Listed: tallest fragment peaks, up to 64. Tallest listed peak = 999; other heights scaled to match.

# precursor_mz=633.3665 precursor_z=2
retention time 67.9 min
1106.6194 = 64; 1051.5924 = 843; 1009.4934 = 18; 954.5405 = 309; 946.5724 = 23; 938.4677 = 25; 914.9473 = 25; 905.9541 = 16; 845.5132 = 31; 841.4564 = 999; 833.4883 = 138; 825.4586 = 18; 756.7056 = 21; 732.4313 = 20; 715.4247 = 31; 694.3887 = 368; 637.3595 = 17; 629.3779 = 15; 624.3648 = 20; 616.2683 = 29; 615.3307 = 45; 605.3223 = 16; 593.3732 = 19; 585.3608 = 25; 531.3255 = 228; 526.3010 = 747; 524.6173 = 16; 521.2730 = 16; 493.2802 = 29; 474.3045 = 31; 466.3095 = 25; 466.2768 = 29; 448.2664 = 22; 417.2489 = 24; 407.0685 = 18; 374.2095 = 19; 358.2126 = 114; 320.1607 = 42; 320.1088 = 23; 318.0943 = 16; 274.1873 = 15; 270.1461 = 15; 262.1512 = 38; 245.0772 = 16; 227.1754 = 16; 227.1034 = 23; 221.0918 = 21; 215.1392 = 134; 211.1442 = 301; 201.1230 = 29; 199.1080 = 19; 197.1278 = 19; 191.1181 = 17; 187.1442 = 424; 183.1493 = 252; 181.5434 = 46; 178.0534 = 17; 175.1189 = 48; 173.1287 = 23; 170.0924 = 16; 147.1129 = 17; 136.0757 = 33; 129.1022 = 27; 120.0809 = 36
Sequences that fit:
1. TLPLFYGSIVR (prob. 99%)
Modified residues: none; Formula: C61H96N14O15; Precursor error: +0.4 ppm; Share of listed intensity explained: 82%; Bonds covered: 8 of 10; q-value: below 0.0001; Protein match: Structural maintenance of chromosomes flexible hinge domain-containing protein 1 (SMCHD1, A6NHR9); Location: 620-630; Protein's organism: Homo sapiens; Observed mass: 1264.718 Da; Order not fixed by the main ion series: T1-L2, S8-I9
Labelled peaks:
1106.6194 = 64 [unknown]; 1051.5924 = 843 [y(9)]; 1009.4934 = 18 [unknown]; 954.5405 = 309 [y(8)]; 946.5724 = 23 [unknown]; 938.4677 = 25 [unknown]; 914.9473 = 25 [unknown]; 905.9541 = 16 [unknown]; 845.5132 = 31 [unknown]; 841.4564 = 999 [y(7)]; 833.4883 = 138 [unknown]; 825.4586 = 18 [unknown]; 756.7056 = 21 [unknown]; 732.4313 = 20 [unknown]; 715.4247 = 31 [unknown]; 694.3887 = 368 [y(6)]; 637.3595 = 17 [unknown]; 629.3779 = 15 [unknown]; 624.3648 = 20 [precursor-H2O++]; 616.2683 = 29 [unknown]; 615.3307 = 45 [unknown]; 605.3223 = 16 [unknown]; 593.3732 = 19 [unknown]; 585.3608 = 25 [unknown]; 531.3255 = 228 [y(5)]; 526.3010 = 747 [y(9)++]; 524.6173 = 16 [unknown]; 521.2730 = 16 [int PLFY]; 493.2802 = 29 [unknown]; 474.3045 = 31 [y(4)]; 466.3095 = 25 [unknown]; 466.2768 = 29 [unknown]; 448.2664 = 22 [unknown]; 417.2489 = 24 [unknown]; 407.0685 = 18 [unknown]; 374.2095 = 19 [unknown]; 358.2126 = 114 [int PLF]; 320.1607 = 42 [unknown]; 320.1088 = 23 [unknown]; 318.0943 = 16 [unknown]; 274.1873 = 15 [y(2)]; 270.1461 = 15 [unknown]; 262.1512 = 38 [unknown]; 245.0772 = 16 [unknown]; 227.1754 = 16 [unknown]; 227.1034 = 23 [unknown]; 221.0918 = 21 [int YG]; 215.1392 = 134 [b(2)]; 211.1442 = 301 [int LP]; 201.1230 = 29 [int SI]; 199.1080 = 19 [unknown]; 197.1278 = 19 [b(2)-H2O]; 191.1181 = 17 [unknown]; 187.1442 = 424 [a(2)]; 183.1493 = 252 [int LP-CO]; 181.5434 = 46 [unknown]; 178.0534 = 17 [unknown]; 175.1189 = 48 [y(1)]; 173.1287 = 23 [int SI-CO]; 170.0924 = 16 [unknown]; 147.1129 = 17 [unknown]; 136.0757 = 33 [immonium Y]; 129.1022 = 27 [unknown]; 120.0809 = 36 [immonium F]

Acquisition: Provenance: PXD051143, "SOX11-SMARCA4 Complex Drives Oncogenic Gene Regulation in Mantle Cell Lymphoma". Sample from Homo sapiens. Recorded for this sample: strain: JVM2; material: nuclear protein extract; genotype: BioID2 only (control); treatment: doxycycline 0.1 ug/mL and biotin 50 uM; time: 24 h; extract: streptavidin pull-down of biotinylated proteins. Digest: trypsin. Setup: Orbitrap Fusion Lumos, HCD.